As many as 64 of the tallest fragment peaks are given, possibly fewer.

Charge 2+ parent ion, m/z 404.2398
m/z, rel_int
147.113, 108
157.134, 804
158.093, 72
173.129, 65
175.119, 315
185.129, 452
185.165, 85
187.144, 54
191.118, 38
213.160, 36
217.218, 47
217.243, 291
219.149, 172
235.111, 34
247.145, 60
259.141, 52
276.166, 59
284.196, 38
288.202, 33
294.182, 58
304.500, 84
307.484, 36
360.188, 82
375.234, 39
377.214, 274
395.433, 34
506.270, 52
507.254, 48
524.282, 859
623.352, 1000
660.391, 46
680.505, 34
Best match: ALVFTTR
Match probability: 99%
Elemental formula: C37H62N10O10 | Calculated monoisotopic mass: 806.4650 Da | Explained intensity: 82% | Bond coverage: 5 of 6 | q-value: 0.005 | Specificity: one end was not made by the enzyme | Order not fixed by the main ion series: A1-L2
Peak assignments: a2 157.134 | y1-NH3 158.093 | y1 175.119 | b2 185.129 | int LV-CO 185.165 | int LV 213.160 | int VF-CO 219.149 | int VF 247.145 | y2-NH3 259.141 | y2 276.166 | b3 284.196 | y3-NH3 360.188 | y3 377.214 | y4-H2O 506.270 | y4-NH3 507.254 | y4 524.282 | y5 623.352

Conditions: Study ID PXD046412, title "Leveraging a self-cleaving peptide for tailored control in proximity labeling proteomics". This sample is of Homo sapiens origin. Sample details: material: cells; extract: streptavidin pull-down of biotinylated proteins. The peptides result from digestion with trypsin. The experiment used Q Exactive HF as its mass spectrometer. The software merged each recognised isotope cluster into one peak at charge 1.